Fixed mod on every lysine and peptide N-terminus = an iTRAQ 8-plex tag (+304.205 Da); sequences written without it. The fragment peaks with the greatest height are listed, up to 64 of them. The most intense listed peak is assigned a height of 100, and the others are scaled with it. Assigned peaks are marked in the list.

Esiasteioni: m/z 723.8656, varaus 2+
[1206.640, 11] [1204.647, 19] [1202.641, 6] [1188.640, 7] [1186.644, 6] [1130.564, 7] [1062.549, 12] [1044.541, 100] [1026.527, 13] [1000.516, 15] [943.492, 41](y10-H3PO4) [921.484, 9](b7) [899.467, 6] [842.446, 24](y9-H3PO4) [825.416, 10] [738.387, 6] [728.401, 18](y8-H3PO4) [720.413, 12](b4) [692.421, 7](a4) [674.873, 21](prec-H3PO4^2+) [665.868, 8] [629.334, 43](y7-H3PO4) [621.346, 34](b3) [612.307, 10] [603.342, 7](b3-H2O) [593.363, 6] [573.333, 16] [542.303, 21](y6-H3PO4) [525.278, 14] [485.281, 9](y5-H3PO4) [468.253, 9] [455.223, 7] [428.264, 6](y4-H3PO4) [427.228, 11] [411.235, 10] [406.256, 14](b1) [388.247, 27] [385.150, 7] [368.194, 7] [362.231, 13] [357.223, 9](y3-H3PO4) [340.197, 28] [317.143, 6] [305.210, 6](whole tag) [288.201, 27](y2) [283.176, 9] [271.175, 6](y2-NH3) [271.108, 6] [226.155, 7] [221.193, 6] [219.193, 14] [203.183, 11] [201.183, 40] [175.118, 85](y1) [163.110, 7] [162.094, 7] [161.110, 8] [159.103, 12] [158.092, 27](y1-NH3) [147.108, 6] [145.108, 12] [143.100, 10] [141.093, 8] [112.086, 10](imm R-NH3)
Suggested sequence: TTNVSGGAS(+79.97)LR, confident, 99%
Molecular formula: C49[13C]7H100N18[15N]O23P | Error: -1.1 ppm | Intensity explained: 44% | Bond coverage: 6 of 10 | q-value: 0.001 | Source protein: J domain-containing protein (PTTT1_LOCUS49476, A0A8J9X8J7) | Location: 300-310 | Residues the ladder does not order: T2-N3, S5-G7, A8-S9

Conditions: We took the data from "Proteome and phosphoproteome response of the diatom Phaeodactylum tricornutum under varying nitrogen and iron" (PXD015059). Sample species: Phaeodactylum tricornutum. Sample details: material: cells. The digestion used trypsin. Instrument | LTQ Orbitrap Velos.